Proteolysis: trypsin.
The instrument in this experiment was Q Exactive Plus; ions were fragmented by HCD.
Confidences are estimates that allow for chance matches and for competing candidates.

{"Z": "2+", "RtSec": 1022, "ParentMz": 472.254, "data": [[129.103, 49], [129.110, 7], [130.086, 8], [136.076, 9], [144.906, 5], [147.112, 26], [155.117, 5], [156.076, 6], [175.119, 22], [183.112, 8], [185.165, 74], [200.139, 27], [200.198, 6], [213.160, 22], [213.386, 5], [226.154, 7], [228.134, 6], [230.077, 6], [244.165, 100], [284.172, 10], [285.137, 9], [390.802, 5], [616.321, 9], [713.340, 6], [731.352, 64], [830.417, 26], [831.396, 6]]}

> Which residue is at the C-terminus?
Lysine (K)

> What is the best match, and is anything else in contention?
IVDNAFHK
Reliability: very strong

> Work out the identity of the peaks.
147.112 (y1), 284.172 (y2), 616.321 (y5), 731.352 (y6), 830.417 (y7), 213.160 (b2), 129.103 (y1-18), 130.086 (y1-17), 713.340 (y6-18), 185.165 (a2), 230.077 (internal DN), 285.137 (internal FH)

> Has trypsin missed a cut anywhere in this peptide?
No missed sites.

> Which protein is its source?
SrfA-induced gene J protein (sigJ, Q6TMJ3), residues 338 to 345.

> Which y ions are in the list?
y1, y2, y5, y6 and y7.